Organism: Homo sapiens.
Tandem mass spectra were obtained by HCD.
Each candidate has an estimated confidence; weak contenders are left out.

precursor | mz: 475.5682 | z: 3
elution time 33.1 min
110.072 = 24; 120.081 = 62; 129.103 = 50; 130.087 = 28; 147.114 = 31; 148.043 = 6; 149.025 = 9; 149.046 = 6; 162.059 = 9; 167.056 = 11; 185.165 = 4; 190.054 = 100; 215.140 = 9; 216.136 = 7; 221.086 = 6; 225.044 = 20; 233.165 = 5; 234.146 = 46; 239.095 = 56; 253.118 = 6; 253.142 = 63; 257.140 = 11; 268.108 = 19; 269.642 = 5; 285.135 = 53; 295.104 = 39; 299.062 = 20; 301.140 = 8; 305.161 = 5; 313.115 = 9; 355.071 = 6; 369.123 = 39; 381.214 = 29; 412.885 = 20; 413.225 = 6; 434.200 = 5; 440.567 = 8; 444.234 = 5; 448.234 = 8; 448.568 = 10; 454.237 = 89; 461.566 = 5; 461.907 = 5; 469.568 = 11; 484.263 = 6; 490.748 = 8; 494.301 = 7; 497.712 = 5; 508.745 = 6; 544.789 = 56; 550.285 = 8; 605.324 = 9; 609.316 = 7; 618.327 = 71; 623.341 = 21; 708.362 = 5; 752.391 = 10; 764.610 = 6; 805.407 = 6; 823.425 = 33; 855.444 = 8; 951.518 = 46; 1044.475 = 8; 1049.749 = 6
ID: (+42.01)-M(+15.99)FHKAEELFSK - almost certain
Backbone bonds with an ion: 10 of 10
Neutral mass: 1423.683 Da
Identified fragments: 110.072 is imm H, 120.081 is imm F, 129.103 is y1-H2O, 130.087 is y1-NH3, 147.114 is y1, 162.059 is a1, 190.054 is b1, 216.136 is y2-H2O, 234.146 is y2, 257.140 is int(FH-CO), 285.135 is int(FH), 381.214 is y3, 454.237 is p-CH4SO^3, 469.568 is p-H2O^3, 494.301 is y4, 544.789 is y9^2, 605.324 is y5-H2O, 609.316 is y10-H2O^2, 618.327 is y10^2, 623.341 is y5, 752.391 is y6, 805.407 is y7-H2O, 823.425 is y7, 951.518 is y8, 1044.475 is b8